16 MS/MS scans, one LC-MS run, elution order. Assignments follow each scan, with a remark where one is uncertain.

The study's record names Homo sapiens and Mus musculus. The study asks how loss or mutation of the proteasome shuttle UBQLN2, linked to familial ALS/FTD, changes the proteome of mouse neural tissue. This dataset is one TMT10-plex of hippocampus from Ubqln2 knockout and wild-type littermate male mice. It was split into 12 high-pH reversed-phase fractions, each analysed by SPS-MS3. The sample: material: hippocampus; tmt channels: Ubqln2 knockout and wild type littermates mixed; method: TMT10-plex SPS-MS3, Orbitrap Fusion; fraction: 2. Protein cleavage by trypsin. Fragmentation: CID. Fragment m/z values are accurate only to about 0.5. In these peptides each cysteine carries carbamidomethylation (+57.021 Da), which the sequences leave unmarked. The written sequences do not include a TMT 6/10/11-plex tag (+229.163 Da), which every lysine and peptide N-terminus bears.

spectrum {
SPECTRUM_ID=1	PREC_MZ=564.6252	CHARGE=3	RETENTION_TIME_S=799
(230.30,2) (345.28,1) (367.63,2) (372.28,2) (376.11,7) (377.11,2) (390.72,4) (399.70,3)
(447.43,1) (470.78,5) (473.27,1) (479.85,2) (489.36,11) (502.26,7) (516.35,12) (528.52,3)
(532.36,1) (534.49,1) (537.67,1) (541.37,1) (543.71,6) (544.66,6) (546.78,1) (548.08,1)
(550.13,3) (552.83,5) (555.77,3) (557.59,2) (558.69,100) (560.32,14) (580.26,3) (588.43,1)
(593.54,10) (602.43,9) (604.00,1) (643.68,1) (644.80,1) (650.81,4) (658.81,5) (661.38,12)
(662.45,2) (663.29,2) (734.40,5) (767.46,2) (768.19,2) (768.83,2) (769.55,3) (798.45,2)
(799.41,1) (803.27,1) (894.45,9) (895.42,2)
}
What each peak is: y1+ 376.11 | y2+ 489.36 | y3+ 560.32 | y4+ 661.38 | y5+ 798.45 | y5++ 399.70 | y8++ 543.71 | b5+ 734.40 | b5++ 367.63 | b6+ 894.45 | b7++ 516.35 | b9++ 602.43 | b10++ 658.81 | b9-H2O++ 593.54 | parent-H2O+++ 558.69 | y1+ 13C 377.11 | y4+ 13C 662.45 | y5+ 13C 799.41 | b6+ 13C 895.42
Best match: DTCGACHTALK
Certainty: confident, 99%
Formula: C64[13C]8H120N18[15N]2O22S2
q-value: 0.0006
From protein: Nesprin-1 (Syne1, Q6ZWR6)
Position in protein: 1096-1106
Protein's organism: Mus musculus
Measured neutral mass: 1690.854 Da
Residues whose order the peaks leave open: D1-C3, G4-A5

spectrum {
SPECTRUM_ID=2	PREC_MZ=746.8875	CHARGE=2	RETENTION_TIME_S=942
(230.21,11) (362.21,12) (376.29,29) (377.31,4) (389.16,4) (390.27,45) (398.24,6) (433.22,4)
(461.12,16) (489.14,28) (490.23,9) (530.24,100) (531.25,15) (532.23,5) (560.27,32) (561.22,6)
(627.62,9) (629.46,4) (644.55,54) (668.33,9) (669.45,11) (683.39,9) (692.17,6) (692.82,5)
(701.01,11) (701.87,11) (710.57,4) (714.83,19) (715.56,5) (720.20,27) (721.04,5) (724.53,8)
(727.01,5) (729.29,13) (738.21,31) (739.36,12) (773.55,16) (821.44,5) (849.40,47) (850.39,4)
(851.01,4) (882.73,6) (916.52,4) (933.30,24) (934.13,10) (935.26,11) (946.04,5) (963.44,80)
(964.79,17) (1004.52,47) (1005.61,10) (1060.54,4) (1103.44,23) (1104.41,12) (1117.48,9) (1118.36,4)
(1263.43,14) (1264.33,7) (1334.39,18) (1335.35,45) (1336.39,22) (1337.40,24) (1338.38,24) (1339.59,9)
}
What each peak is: y1+ 376.29 | y2+ 433.22 | y3+ 530.24 | y4+ 644.55 | y5+ 773.55 | y6+ 933.30 | y7+ 1004.52 | y8+ 1103.44 | b1+ 390.27 | b2+ 489.14 | b3+ 560.27 | b4+ 720.20 | b5+ 849.40 | b6+ 963.44 | b7+ 1060.54 | b8+ 1117.48 | y6-NH3+ 916.52 | a1+ 362.21 | a2+ 461.12 | a5+ 821.44 | parent-H2O++ 738.21 | y1+ 13C 377.31 | b2+ 13C 490.23 | y3+ 13C 531.25 | b3+ 13C 561.22 | b4+ 13C 721.04 | b5+ 13C 850.39 | y6+ 13C 934.13 | y7+ 13C 1005.61 | y8+ 13C 1104.41 | b8+ 13C 1118.36
Best match: CVACENPGK
Certainty: confident, 99%
Formula: C56[13C]8H107N15[15N]2O19S2
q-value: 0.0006
From protein: E3 SUMO-protein ligase RanBP2 (Ranbp2, Q9ERU9)
Position in protein: 1489-1497
Protein's organism: Mus musculus
Measured neutral mass: 1491.760 Da
Residues whose order the peaks leave open: none

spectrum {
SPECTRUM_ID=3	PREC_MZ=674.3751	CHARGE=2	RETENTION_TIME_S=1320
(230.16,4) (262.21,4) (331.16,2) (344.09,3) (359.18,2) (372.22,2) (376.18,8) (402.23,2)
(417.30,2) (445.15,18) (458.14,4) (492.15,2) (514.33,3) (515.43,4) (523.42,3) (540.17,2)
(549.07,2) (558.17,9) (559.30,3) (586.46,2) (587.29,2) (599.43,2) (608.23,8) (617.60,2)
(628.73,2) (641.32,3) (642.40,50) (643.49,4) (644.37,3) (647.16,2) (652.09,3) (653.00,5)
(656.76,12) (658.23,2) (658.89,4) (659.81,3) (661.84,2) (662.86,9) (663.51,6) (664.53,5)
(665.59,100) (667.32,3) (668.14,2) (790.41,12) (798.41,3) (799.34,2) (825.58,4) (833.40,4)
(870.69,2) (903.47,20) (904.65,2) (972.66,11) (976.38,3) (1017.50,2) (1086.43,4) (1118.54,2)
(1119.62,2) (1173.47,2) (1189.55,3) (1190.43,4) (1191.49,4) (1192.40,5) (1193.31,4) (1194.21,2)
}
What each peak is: y4+ 445.15 | y8+ 833.40 | b1+ 331.16 | b2+ 402.23 | b3+ 515.43 | b7+ 903.47 | b10+ 1173.47 | y6-H2O+ 641.32 | y6-NH3+ 642.40 | parent-H2O++ 665.59 | y6-NH3+ 13C 643.49 | b7+ 13C 904.65
Best match: TALSSVDAAQR
Certainty: probable, 90%
Formula: C53[13C]4H99N16[15N]O20
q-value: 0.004
From protein: DNA-directed RNA polymerase I subunit RPA1 (Polr1a, O35134)
Position in protein: 512-522
Protein's organism: Mus musculus
Measured neutral mass: 1346.736 Da
Residues whose order the peaks leave open: S4-D7, A8-Q10

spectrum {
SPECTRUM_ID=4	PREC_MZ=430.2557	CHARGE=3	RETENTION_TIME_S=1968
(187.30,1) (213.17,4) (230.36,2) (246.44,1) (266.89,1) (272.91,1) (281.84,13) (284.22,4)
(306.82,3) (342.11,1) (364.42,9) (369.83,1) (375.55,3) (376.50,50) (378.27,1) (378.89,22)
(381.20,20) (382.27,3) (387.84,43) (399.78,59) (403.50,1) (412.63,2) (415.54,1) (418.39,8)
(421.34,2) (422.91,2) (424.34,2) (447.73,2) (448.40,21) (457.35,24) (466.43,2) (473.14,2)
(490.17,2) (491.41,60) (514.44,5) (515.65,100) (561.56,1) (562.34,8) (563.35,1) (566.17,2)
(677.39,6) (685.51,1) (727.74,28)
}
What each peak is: y1+ 376.50 | y2+ 491.41 | y3+ 562.34 | y3++ 281.84 | y4+ 677.39 | y5++ 387.84 | b3+ 515.65 | b4++ 306.82 | b5+ 727.74 | b5++ 364.42 | b6++ 399.78 | b7++ 457.35 | y5-H2O++ 378.89 | b7-H2O++ 448.40 | y3+ 13C 563.35
Best match: ATLPDADK
Certainty: confident, 99%
Formula: C51[13C]8H99N11[15N]2O18
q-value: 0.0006
Measured neutral mass: 1287.745 Da
Residues whose order the peaks leave open: A1-L3

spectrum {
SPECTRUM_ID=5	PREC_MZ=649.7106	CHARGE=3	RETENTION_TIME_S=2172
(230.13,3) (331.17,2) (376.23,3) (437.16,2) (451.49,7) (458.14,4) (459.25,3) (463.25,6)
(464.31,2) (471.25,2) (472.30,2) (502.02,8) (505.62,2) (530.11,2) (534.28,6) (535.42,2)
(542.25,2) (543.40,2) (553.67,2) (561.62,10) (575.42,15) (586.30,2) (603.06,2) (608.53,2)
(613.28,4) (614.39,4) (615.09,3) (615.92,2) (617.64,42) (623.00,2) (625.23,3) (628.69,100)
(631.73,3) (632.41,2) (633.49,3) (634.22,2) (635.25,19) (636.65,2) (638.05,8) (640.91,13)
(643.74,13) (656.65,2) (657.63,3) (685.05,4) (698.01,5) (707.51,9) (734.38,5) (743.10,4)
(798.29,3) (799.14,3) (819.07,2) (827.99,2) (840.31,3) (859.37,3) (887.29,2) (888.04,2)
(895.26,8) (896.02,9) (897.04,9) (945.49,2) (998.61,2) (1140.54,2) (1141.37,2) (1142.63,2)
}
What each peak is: y1+ 376.23 | y2+ 463.25 | y3+ 534.28 | y4+ 635.25 | y5+ 798.29 | y6+ 945.49 | b5++ 502.02 | b6++ 575.42 | b8++ 707.51 | b9++ 743.10 | y2+ 13C 464.31 | y3+ 13C 535.42
Best match: KGQETFYTASK
Certainty: confident, 99%
Formula: C80[13C]12H146N17[15N]3O25
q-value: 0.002
From protein: Thioredoxin reductase 3 (Txnrd3, Q99MD6)
Position in protein: 299-309
Protein's organism: Mus musculus
Measured neutral mass: 1946.110 Da
Residues whose order the peaks leave open: K1-T5

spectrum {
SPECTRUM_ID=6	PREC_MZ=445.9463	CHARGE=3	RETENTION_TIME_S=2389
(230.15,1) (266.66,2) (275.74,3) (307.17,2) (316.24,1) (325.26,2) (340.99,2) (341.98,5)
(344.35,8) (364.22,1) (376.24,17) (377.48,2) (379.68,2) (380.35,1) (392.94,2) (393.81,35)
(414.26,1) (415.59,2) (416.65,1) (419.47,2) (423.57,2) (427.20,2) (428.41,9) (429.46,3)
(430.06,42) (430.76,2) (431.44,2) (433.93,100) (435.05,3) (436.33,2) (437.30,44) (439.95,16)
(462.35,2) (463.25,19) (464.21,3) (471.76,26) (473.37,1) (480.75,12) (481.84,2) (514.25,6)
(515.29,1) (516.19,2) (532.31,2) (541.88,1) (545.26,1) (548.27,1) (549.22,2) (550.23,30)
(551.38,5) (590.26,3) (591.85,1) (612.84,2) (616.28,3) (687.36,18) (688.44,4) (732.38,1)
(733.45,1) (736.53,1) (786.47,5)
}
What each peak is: y1+ 376.24 | y2+ 463.25 | y3+ 550.23 | y3++ 275.74 | y4++ 325.26 | b4+ 616.28 | b5+ 687.36 | b5++ 344.35 | b6+ 786.47 | b6++ 393.81 | b7++ 437.30 | b8++ 480.75 | y3-H2O+ 532.31 | b7-H2O++ 428.41 | b8-H2O++ 471.76 | parent-H2O+++ 439.95 | y2+ 13C 464.21 | y3+ 13C 551.38 | b5+ 13C 688.44
Best match: TTLAAVSSK
Certainty: confident, 99%
Formula: C53[13C]8H108N12[15N]2O18
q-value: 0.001
Measured neutral mass: 1334.817 Da
Residues whose order the peaks leave open: T1-A4

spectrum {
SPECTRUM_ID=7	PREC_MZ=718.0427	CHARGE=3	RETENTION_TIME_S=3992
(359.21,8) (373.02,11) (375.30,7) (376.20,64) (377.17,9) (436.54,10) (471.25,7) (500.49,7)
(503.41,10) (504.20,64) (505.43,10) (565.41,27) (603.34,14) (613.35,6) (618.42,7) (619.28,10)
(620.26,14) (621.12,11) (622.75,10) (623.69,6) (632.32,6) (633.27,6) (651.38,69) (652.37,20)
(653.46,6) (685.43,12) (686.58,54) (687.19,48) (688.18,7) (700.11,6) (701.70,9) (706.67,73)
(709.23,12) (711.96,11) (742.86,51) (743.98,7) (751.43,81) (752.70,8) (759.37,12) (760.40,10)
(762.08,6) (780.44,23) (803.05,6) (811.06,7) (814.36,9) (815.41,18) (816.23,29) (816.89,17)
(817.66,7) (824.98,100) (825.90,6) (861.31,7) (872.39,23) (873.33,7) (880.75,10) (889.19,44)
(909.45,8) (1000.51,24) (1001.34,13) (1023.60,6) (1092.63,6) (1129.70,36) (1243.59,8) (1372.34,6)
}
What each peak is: y1+ 376.20 | y2+ 504.20 | y3+ 651.38 | y4+ 780.44 | y5+ 909.45 | y6+ 1023.60 | b2+ 471.25 | b4+ 759.37 | b5+ 872.39 | b6+ 1000.51 | b7+ 1129.70 | b7++ 565.41 | b8+ 1243.59 | b8++ 622.75 | b9++ 686.58 | b10++ 751.43 | b11++ 824.98 | b12++ 889.19 | y1-NH3+ 359.21 | y3-H2O+ 633.27 | y6-H2O++ 503.41 | a3+ 603.34 | y1+ 13C 377.17 | y3+ 13C 652.37 | b5+ 13C 873.33 | b6+ 13C 1001.34
Best match: LQCQLQENEEFQK
Certainty: confident, 99%
Formula: C87[13C]8H152N22[15N]2O30S
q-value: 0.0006
From protein: Microtubule-actin cross-linking factor 1, isoforms 1/2/3/4 (Macf1, Q9QXZ0)
Position in protein: 4793-4805
Protein's organism: Mus musculus
Measured neutral mass: 2151.106 Da
Residues whose order the peaks leave open: L1-Q2, C3-Q4

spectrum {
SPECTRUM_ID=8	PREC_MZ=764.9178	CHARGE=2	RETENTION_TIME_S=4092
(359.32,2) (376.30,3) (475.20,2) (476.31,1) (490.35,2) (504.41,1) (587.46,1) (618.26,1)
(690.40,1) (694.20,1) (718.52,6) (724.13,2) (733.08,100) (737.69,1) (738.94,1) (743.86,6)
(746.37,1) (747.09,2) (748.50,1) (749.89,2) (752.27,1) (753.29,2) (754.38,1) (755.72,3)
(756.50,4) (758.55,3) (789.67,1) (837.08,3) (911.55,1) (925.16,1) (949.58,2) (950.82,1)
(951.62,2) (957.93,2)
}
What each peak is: y1+ 376.30
Best match: EMQFLM[+15.9949]QK
Certainty: probable, 90%
Formula: C62[13C]8H115N13[15N]2O18S2
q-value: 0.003
Measured neutral mass: 1527.821 Da
Residues whose order the peaks leave open: E1-Q7

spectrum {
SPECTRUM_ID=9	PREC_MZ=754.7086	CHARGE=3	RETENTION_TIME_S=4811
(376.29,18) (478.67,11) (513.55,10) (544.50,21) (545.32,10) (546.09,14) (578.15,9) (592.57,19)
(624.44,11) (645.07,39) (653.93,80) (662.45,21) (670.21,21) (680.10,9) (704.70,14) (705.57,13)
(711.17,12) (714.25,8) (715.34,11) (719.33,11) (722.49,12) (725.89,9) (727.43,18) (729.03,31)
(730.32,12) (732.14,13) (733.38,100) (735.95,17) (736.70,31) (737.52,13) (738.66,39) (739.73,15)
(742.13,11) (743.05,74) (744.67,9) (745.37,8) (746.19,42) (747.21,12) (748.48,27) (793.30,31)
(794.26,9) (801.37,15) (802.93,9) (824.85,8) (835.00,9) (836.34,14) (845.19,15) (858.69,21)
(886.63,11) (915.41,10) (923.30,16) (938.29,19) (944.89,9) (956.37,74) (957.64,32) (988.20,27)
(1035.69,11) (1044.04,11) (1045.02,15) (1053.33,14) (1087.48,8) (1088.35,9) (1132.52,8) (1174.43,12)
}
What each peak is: y7+ 836.34 | y8+ 923.30 | y12++ 653.93 | b5+ 793.30 | b6+ 956.37 | b7+ 1053.33 | b10++ 670.21 | b16++ 988.20 | y5+ or b4+ 662.45 | b15++ or b6-H2O+ 938.29 | b5+ 13C 794.26
Best match: TPSFMYPQGTSSSQM[+15.9949]VLR
Certainty: probable, 90%
Formula: C95[13C]4H157N24[15N]O31S2
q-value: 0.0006
From protein: Neurofascin (Nfasc, Q810U3)
Position in protein: 243-260
Protein's organism: Mus musculus
Measured neutral mass: 2261.104 Da
Residues whose order the peaks leave open: T1-M5, Q8-T10, S12-V16, L17-R18

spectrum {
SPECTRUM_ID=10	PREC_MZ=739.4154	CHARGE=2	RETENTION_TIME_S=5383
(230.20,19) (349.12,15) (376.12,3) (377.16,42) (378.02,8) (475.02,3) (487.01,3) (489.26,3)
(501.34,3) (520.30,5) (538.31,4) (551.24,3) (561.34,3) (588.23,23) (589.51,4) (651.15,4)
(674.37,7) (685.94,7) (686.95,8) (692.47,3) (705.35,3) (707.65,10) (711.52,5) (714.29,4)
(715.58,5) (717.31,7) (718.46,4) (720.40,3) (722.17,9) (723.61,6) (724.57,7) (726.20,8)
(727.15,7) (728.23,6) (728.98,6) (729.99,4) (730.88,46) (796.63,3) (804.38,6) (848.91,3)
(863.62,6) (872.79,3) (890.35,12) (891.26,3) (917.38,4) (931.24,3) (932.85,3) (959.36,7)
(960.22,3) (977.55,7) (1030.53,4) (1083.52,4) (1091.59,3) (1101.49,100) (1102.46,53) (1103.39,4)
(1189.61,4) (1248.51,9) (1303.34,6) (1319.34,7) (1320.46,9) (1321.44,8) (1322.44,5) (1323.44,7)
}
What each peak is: y4+ 501.34 | y5+ 588.23 | y6+ 717.31 | y7+ 804.38 | y8+ 917.38 | y10+ 1101.49 | y10++ 551.24 | b1+ 377.16 | b3+ 561.34 | b4+ 674.37 | b6+ 890.35 | b7+ 977.55 | b9+ 1189.61 | y10-H2O+ 1083.52 | b7-H2O+ 959.36 | a1+ 349.12 | parent-H2O++ 730.88 | b1+ 13C 378.02 | y6+ 13C 718.46 | b6+ 13C 891.26 | b7-H2O+ 13C 960.22 | y10+ 13C 1102.46
Best match: FPSISESLVNR
Certainty: confident, 99%
Formula: C63[13C]4H109N16[15N]O20
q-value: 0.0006
From protein: Rho guanine nucleotide exchange factor 11 (Arhgef11, Q68FM7)
Position in protein: 270-280
Protein's organism: Mus musculus
Measured neutral mass: 1476.816 Da
Residues whose order the peaks leave open: P2-S3, L8-V9, N10-R11

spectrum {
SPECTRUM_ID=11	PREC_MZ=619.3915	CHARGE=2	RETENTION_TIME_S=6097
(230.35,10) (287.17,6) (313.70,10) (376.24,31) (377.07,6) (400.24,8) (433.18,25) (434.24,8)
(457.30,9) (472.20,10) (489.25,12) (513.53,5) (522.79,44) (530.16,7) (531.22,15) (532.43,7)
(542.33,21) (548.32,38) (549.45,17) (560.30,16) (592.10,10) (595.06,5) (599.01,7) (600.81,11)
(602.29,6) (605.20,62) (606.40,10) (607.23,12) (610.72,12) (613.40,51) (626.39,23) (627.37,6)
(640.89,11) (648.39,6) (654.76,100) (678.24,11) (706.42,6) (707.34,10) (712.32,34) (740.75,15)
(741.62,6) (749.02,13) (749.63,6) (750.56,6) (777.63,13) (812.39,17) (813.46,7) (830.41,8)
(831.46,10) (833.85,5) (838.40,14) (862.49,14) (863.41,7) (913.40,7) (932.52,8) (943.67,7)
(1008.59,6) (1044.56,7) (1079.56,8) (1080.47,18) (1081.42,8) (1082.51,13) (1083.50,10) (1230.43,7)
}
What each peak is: y1+ 376.24 | y2+ 489.25 | y3+ 560.30 | y4+ 707.34 | y5+ 838.40 | b1+ 287.17 | b2+ 400.24 | b3+ 531.22 | b4+ 678.24 | b6+ 862.49 | y2-NH3+ 472.20 | y3-H2O+ 542.33 | y1+ 13C 377.07 | b6+ 13C 863.41
Best match: GIMFAIK
Certainty: probable, 90%
Formula: C53[13C]8H102N10[15N]2O12S
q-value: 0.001
Measured neutral mass: 1236.768 Da
Residues whose order the peaks leave open: none

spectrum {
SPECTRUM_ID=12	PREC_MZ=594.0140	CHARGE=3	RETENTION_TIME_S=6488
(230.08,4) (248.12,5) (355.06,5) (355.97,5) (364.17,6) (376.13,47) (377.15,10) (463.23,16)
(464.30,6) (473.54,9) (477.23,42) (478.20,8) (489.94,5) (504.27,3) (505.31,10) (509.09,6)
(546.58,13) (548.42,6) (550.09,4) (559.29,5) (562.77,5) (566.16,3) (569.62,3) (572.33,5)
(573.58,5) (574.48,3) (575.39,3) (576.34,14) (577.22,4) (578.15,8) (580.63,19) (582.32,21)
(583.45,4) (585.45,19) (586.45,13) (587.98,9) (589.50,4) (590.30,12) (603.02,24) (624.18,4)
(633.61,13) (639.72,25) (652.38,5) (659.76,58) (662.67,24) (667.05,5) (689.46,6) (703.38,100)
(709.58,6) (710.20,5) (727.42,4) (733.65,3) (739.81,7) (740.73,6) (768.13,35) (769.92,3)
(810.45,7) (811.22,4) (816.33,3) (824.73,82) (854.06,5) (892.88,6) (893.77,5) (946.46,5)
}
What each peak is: y1+ 376.13 | y2+ 463.23 | y3+ 576.34 | y4+ 689.46 | y9++ 580.63 | b9++ 546.58 | b10++ 603.02 | b12++ 703.38 | a3+ 505.31 | y11++ or b11++ 659.76 | parent-H2O+++ 587.98 | y1+ 13C 377.15 | y2+ 13C 464.30 | y3+ 13C 577.22
Best match: MTASAASELILSK
Certainty: likely, 80%
Other contenders: another sequence or form, unlikely, 20%
Measured neutral mass: 1779.020 Da

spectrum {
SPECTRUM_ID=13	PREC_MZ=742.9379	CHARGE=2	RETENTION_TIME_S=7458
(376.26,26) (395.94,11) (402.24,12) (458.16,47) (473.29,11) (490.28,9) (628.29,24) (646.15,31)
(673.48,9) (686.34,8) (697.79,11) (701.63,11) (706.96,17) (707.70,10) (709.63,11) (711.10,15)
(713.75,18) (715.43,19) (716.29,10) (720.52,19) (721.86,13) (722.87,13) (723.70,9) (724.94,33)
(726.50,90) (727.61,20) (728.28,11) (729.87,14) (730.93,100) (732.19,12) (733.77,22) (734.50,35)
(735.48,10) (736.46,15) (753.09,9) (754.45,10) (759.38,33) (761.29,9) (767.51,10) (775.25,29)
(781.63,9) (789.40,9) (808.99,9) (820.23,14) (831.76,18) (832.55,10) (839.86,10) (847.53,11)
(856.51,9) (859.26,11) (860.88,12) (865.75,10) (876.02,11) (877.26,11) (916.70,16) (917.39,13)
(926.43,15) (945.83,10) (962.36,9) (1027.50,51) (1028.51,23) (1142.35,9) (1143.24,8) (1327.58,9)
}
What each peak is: y6+ 726.50 | y9+ 1027.50 | b2+ 458.16 | b4+ 646.15 | b5+ 759.38 | b6+ 856.51 | b4-H2O+ 628.29 | parent-H2O++ 733.77 | y6+ 13C 727.61 | y9+ 13C 1028.51
Best match: LDSTIPPLPFR
Certainty: confident, 98%
Formula: C67[13C]4H114N15[15N]O18
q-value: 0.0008
From protein: Fatty-acid amide hydrolase 1 (Faah, O08914)
Position in protein: 305-315
Protein's organism: Mus musculus
Measured neutral mass: 1483.861 Da
Residues whose order the peaks leave open: L1-D2, S3-T4, P7-R11

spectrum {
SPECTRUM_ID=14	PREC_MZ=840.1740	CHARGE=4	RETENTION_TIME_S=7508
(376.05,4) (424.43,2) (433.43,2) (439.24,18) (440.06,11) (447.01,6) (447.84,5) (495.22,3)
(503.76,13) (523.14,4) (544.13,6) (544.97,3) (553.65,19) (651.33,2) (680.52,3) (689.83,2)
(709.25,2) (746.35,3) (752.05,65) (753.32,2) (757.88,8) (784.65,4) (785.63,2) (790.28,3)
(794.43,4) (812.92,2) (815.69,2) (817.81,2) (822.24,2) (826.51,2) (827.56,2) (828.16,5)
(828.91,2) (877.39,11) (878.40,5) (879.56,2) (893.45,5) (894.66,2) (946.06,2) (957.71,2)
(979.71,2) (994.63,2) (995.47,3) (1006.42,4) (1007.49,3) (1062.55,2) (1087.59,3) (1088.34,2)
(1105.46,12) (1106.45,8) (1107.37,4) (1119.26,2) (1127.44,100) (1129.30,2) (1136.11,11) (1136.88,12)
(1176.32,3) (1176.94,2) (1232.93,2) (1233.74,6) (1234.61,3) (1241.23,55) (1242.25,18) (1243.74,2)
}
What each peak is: y3+ 651.33 | y5+ 877.39 | y5++ 439.24 | y7+ 1087.59 | y16++ 1127.44 | y16+++ 752.05 | b7+ 1006.42 | b7++ 503.76 | b8+ 1105.46 | b16++ 1062.55 | b17++ 1136.11 | b19++ 1241.23 | y5+ 13C 878.40 | b7+ 13C 1007.49 | b8+ 13C 1106.45
Best match: SSEM[+15.9949]NVLVPQDDDYREFPIPEQFK
Certainty: probable, 90%
Formula: C144[13C]8H231N33[15N]2O48S
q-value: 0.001
From protein: Adenylyl cyclase-associated protein 2 (Cap2, Q9CYT6)
Position in protein: 436-459
Protein's organism: Mus musculus
Measured neutral mass: 3356.667 Da
Residues whose order the peaks leave open: S1-L7, P9-E16, P18-I19, P20-E21, Q22-K24

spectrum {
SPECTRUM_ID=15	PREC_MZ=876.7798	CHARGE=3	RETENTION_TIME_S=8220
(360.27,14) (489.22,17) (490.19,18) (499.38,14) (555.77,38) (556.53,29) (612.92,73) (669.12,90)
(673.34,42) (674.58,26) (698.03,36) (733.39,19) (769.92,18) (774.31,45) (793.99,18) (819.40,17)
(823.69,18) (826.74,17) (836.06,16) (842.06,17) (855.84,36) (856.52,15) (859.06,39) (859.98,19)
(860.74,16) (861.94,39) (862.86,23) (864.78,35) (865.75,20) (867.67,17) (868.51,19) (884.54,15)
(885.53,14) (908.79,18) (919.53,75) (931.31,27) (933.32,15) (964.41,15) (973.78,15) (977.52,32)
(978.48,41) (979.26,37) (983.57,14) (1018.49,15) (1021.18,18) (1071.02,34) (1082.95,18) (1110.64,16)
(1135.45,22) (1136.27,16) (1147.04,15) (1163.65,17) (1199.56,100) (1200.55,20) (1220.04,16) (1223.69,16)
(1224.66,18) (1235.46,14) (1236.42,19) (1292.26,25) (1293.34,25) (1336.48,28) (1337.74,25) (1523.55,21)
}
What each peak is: y8+ 861.94 | y11+ 1235.46 | y12+ 1292.26 | b10++ 555.77 | b11+ 1223.69 | b12+ 1336.48 | b12++ 669.12 | b15++ 826.74 | b19++ 1071.02 | b21++ 1163.65 | b22++ 1199.56 | y9++ or y5+ 489.22 | y8+ 13C 862.86
Best match: AAAASSPVLLLLGEEDEDEEGAGR
Certainty: probable, 90%
Formula: C108[13C]4H183N28[15N]O43
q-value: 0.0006
From protein: Zinc finger protein 704 (Znf704, Q9ERQ3)
Position in protein: 61-84
Protein's organism: Mus musculus
Measured neutral mass: 2627.318 Da
Residues whose order the peaks leave open: A1-L10, E17-E19, E20-G21, G23-R24

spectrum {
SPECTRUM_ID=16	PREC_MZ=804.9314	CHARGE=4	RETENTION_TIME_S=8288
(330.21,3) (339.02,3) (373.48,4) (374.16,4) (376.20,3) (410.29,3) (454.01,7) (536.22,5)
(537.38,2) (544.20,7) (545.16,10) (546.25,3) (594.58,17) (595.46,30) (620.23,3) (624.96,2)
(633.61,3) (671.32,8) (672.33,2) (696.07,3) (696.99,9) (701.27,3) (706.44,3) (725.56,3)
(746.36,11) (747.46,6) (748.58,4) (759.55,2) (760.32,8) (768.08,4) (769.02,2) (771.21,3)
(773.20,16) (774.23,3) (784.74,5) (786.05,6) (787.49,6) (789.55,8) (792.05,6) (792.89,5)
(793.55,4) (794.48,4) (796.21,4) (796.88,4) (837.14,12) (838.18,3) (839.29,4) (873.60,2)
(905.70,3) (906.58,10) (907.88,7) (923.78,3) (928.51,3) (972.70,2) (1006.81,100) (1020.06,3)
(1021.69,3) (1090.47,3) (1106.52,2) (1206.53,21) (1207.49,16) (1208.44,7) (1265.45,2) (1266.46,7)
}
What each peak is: y1+ 376.20 | y2+ 536.22 | y4+ 746.36 | y5+ 906.58 | y13++ 837.14 | b2+ 374.16 | b6+ 760.32 | b10+ 1206.53 | b13++ 773.20 | y2+ 13C 537.38 | y4+ 13C 747.46
Best match: GSTPTSPYSVPQIAPLPSSTLCPICK
Certainty: probable, 90%
Formula: C137[13C]8H236N32[15N]2O43S2
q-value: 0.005
Measured neutral mass: 3215.696 Da
Residues whose order the peaks leave open: G1-S2, T3-S6, P7-V10, P11-I13, A14-L21, P23-I24